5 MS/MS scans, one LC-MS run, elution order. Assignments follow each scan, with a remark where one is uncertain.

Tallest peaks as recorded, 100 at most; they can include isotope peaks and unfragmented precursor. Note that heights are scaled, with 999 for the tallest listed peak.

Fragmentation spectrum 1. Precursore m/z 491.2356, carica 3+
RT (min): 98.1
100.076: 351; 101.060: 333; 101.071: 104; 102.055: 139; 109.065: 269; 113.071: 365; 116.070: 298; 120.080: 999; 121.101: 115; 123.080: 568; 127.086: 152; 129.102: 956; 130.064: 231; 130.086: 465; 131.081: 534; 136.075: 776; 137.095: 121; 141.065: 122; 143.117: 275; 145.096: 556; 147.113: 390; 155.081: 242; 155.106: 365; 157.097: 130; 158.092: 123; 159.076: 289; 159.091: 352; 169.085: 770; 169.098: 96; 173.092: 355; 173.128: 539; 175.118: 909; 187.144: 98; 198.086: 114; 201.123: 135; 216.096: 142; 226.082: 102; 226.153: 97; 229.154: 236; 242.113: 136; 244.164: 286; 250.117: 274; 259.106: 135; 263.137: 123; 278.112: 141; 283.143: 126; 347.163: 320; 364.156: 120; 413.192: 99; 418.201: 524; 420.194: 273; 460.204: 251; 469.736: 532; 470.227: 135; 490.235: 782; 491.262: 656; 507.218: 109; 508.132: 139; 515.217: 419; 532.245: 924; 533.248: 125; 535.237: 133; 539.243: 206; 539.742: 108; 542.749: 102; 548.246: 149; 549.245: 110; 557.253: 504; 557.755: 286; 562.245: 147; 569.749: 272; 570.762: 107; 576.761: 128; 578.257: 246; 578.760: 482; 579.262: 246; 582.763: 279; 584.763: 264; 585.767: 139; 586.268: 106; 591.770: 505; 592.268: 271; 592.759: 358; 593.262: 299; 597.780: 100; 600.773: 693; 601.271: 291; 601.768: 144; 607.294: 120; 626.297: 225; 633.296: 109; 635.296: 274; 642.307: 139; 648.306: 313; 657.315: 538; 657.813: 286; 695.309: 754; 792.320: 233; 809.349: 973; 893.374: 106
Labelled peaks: nothing assigned
Leading candidate: no peptide assigned

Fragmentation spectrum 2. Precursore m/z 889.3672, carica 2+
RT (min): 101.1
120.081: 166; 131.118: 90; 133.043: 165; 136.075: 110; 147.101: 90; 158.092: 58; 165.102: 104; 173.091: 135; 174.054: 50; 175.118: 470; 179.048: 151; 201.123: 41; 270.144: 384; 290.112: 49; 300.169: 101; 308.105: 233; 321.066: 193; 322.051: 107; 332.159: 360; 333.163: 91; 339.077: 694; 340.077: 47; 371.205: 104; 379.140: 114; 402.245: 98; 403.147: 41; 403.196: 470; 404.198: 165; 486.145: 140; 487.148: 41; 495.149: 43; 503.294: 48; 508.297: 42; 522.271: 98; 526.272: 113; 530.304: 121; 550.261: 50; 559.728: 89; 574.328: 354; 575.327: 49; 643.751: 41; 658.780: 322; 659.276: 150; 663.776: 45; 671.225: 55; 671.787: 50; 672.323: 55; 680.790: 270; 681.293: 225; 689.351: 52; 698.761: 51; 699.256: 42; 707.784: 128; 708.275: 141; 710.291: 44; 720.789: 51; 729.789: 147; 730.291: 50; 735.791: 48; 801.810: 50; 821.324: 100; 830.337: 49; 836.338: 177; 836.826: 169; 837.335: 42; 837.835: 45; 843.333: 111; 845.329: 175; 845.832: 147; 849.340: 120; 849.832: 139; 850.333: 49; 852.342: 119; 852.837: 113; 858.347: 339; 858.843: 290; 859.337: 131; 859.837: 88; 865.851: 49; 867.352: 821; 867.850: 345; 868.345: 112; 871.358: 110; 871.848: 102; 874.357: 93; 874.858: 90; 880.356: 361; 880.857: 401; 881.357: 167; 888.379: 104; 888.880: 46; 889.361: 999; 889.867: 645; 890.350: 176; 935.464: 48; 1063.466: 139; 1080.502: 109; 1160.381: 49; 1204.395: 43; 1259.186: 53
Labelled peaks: nothing assigned
Leading candidate: unknown

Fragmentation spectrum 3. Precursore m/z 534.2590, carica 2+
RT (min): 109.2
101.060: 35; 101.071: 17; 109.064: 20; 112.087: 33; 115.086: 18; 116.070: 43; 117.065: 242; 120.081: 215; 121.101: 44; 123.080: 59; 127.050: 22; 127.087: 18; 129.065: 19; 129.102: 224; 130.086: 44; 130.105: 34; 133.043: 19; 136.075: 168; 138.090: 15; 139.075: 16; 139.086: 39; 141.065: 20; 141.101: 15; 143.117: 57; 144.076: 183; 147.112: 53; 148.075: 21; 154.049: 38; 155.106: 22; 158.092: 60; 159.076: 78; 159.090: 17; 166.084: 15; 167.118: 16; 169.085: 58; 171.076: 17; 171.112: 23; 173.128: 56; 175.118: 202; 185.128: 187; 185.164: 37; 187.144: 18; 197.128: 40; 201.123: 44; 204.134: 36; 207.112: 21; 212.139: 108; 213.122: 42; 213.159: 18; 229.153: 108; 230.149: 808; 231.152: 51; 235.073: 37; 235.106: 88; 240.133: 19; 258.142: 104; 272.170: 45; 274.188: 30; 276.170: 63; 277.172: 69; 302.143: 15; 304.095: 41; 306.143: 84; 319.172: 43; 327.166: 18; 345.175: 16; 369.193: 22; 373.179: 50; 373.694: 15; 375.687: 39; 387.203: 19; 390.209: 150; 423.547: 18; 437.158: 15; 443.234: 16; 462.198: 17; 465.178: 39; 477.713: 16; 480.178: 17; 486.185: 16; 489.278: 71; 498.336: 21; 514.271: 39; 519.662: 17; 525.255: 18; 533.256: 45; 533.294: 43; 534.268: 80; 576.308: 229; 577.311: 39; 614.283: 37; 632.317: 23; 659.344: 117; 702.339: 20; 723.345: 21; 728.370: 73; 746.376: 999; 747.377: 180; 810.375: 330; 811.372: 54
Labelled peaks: 746.376 y8-CH4SO, 230.149 a2, 810.375 y8, 117.065 a1, 576.308 y6, 175.118 y1, 747.377 y8-CH4SO iso1, 390.209 y4, 659.344 y7-CH4SO, 258.142 b2, 489.278 y5, 158.092 y1-NH3, 811.372 y8 iso1, 231.152 a2 iso1, 373.179 y4-NH3, 319.172 y3, 577.311 y6 iso1, 112.087 R-NH3 immonium, 723.345 y7, 240.133 b2-H2O, 327.166 b3-H2O, 525.255 precursor-H2O²⁺, 345.175 b3, 302.143 y3-NH3
Leading candidate: (+57.02)-SISM(+15.99)SVAGSR, likely

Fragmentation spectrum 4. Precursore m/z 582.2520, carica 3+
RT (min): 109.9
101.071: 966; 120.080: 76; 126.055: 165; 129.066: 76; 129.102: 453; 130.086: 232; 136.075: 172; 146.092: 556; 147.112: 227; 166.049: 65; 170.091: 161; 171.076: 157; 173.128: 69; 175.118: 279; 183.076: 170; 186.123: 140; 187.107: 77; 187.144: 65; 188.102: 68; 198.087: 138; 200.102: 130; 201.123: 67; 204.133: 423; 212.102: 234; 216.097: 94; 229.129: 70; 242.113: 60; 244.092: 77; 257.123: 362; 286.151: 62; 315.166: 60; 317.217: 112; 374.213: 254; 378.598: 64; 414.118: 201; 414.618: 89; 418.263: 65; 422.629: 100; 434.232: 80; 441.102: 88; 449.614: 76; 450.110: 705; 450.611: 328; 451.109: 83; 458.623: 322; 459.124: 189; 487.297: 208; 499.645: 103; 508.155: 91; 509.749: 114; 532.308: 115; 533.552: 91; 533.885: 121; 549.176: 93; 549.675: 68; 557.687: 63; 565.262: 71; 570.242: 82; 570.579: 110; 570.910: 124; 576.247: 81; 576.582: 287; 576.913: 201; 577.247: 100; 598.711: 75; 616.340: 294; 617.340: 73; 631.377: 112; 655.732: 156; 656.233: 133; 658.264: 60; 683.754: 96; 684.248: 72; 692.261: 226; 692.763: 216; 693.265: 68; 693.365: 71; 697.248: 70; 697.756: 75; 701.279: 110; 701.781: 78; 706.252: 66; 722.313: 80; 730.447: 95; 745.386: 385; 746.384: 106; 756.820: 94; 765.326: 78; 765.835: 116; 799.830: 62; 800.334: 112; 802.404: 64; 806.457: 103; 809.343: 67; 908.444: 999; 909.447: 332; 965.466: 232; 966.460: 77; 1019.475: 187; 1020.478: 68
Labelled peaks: 101.071 a1, 129.102 y1-H2O, 204.133 y2, 576.582 precursor-NH3³⁺, 130.086 y1-NH3, 147.112 y1, 576.913 precursor-NH3³⁺ iso1, 186.123 y2-H2O, 198.087 b2-H2O, 532.308 y5, 317.217 y3, 800.334 y15-NH3²⁺, 631.377 y6, 577.247 precursor-NH3³⁺ iso2, 730.447 y7, 756.820 y14-NH3²⁺, 216.097 b2, 576.247 precursor-H2O³⁺, 765.326 y14²⁺, 187.107 y2-NH3, 188.102 a2, 201.123 y4-NH3²⁺, 418.263 y4, 799.830 y15-H2O²⁺, 315.166 internal-VNT
Leading candidate: QSSGENC(+57.02)DVVVNTLGK with a calcium ion in place of two protons (+37.947 Da) (unlocalised), probable

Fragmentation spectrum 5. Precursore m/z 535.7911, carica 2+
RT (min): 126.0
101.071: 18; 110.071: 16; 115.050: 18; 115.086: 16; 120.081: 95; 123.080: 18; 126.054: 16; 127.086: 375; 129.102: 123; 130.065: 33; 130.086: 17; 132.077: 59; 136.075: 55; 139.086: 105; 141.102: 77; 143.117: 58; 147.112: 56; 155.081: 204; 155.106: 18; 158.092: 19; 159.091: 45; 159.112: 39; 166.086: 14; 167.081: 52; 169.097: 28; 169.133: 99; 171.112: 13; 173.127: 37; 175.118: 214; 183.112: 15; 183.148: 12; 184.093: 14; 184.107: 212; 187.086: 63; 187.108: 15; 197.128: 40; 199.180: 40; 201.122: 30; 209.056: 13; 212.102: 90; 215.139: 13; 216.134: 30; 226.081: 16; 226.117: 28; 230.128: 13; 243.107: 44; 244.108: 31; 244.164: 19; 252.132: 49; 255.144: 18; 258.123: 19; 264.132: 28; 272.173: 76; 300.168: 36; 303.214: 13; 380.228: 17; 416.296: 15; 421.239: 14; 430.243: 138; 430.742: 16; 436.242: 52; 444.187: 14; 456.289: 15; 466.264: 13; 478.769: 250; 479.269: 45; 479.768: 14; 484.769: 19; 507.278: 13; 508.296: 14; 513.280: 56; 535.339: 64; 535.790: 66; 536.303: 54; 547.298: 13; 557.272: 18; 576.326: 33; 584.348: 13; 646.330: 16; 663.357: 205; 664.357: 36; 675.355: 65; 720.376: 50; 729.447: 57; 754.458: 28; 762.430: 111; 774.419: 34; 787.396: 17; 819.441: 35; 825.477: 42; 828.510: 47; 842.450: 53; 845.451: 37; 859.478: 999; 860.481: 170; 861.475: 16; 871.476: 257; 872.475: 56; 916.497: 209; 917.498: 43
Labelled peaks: nothing assigned
Leading candidate: no peptide assigned

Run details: The study's record names Mycobacterium tuberculosis and Homo sapiens. Sample conditions: extract: FASP tryptic digest. Protein digestion was performed with trypsin. Instrument: Q Exactive (fragmentation by HCD).